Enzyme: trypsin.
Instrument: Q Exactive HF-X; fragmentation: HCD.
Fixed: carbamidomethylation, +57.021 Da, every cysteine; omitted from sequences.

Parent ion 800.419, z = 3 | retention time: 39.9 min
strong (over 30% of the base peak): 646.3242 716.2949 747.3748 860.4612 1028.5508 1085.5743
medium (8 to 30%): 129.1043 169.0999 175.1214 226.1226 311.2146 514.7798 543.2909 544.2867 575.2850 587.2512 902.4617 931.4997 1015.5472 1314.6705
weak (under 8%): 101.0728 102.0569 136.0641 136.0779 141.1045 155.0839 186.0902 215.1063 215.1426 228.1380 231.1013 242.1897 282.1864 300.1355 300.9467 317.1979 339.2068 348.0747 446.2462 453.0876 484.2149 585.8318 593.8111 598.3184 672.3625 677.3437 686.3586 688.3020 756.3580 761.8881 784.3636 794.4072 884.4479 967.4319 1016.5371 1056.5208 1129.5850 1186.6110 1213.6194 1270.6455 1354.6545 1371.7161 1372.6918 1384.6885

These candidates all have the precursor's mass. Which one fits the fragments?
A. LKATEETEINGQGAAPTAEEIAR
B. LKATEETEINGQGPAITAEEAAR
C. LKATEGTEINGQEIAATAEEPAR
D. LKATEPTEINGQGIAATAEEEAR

Choice B (LKATEETEINGQGPAITAEEAAR). The b and y ion matches total 16 for A, 22 for B, 4 for C and 2 for D.

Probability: 99%
Peak identities: 101.07 -> imm(Q) | 102.06 -> imm(E) | 141.10 -> internal-PA-CO | 155.08 -> internal-GP | 169.10 -> internal-PA | 175.12 -> y1+ | 186.09 -> internal-GQ | 215.14 -> internal-IT | 226.12 -> internal-GPA | 228.14 -> internal-IN | 231.10 -> internal-TE | 242.19 -> b2+ | 282.19 -> internal-PAI | 300.14 -> internal-NGQ | 317.20 -> y3+ | 339.21 -> internal-GPAI | 446.25 -> y4+ | 514.78 -> y10++ | 543.29 -> y11++ | 575.29 -> y5+ | 593.81 -> b11++ | 598.32 -> y12-H2O++ | 646.32 -> y6+ | 672.36 -> b6+ | 677.34 -> b13-H2O++ | 686.36 -> b13++ | 747.37 -> y7+ | 761.89 -> b15-NH3++ | 794.41 -> precursor-H2O+++ | 860.46 -> y8+ | 884.45 -> b8-H2O+ | 902.46 -> b8+ | 931.50 -> y9+ | 1015.55 -> b9+ | 1028.55 -> y10+ | 1085.57 -> y11+ | 1129.59 -> b10+ | 1186.61 -> b11+ | 1213.62 -> y12+ | 1270.65 -> y13+ | 1314.67 -> b12+ | 1354.65 -> b13-NH3+ | 1384.69 -> y14+